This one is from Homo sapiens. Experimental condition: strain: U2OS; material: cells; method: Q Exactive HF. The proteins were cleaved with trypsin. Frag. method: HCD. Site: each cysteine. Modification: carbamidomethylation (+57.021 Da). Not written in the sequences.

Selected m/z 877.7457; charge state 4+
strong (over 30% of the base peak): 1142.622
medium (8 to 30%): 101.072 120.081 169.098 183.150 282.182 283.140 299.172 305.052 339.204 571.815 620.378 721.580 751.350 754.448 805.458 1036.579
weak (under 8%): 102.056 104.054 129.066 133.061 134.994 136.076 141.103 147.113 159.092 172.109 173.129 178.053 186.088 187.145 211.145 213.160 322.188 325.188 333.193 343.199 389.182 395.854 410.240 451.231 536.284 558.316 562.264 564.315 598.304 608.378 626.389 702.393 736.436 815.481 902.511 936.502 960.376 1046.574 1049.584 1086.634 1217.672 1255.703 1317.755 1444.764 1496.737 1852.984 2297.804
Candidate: QGLLTIQPGQPALPLQPLAQGMIPTELQQLWK (good, 90%)
Share of listed intensity explained: 66%
Bonds covered: 12 of 31
Measured neutral mass: 3506.954 Da
Stretches of unproven order: Q1-G2, L4-I6, P8-Q10, P11-L13, P14-M22, P24-E26, Q28-L30
Annotated peaks: 147.113 (y1), 333.193 (y2), 702.393 (y5), 815.481 (y6), 1142.622 (y9), 571.815 (y9 2+), 1255.703 (y10), 186.088 (b2), 299.172 (b3), 626.389 (b6), 754.448 (b7), 1036.579 (b10), 1317.755 (b13), 608.378 (b6-H2O), 736.436 (b7-H2O), 101.072 (a1), 141.103 (PA-CO internal), 169.098 (PA internal), 183.150 (LP-CO internal), 211.145 (LP internal), 282.182 (PAL internal), 283.140 (QPG internal), 325.188 (TIQ-H2O internal), 339.204 (IQP internal), 343.199 (TIQ internal), 410.240 (QPAL internal), 451.231 (PGQPA internal), 564.315 (PGQPAL internal), 598.304 (PLAQGM internal), 620.378 (PALPLQ internal), 102.056 (E immonium), 104.054 (M immonium), 159.092 (W immonium)